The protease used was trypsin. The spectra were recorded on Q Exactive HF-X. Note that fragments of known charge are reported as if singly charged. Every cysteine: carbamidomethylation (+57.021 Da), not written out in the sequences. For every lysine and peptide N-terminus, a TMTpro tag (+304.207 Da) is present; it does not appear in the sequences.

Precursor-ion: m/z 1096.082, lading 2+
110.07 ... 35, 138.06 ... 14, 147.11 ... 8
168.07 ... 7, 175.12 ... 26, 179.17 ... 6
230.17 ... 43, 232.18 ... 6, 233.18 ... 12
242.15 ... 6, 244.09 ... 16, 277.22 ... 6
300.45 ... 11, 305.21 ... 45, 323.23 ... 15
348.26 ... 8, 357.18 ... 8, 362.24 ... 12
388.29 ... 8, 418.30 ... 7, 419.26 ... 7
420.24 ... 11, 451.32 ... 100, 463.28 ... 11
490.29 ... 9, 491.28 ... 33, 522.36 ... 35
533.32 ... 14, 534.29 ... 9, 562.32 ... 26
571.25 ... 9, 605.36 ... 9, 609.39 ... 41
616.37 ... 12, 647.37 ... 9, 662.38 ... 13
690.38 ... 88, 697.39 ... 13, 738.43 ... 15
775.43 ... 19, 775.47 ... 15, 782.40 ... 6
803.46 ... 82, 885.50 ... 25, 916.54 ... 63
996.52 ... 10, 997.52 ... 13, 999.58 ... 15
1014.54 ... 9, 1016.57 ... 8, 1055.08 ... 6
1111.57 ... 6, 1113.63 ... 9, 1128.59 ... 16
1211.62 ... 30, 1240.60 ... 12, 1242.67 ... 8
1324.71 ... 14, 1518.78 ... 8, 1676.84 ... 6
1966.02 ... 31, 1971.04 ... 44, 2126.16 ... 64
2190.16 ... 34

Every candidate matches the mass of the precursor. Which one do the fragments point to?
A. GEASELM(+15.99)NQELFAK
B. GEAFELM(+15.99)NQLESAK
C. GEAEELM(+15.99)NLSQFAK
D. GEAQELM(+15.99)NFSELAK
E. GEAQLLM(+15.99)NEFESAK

It is E, GEAQLLM(+15.99)NEFESAK. The number of matched b and y ions is 5 for A, 7 for B, 5 for C, 6 for D and 13 for E.

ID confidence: secure
Matched peaks: y1 = 451.32, b4 = 690.38, b5 = 803.46, b6 = 916.54, cleaved tag = 305.21, y3 = 609.39, y2 = 522.36, b2 = 491.28, y8-64 = 1211.62, b3 = 562.32, y5 = 885.50, y7 = 1128.59, internal NE = 244.09, a5 = 775.47, y4 = 738.43, b7-64 = 999.58, y9-64 = 1324.71, a4 = 662.38, y6-17 = 997.52, b1 = 362.24, a2 = 463.28, y6 = 1014.54, b8-64 = 1113.63, b9-64 = 1242.67, b11-64 = 1518.78, y7-17 = 1111.57, internal QL = 242.15, b13-64 = 1676.84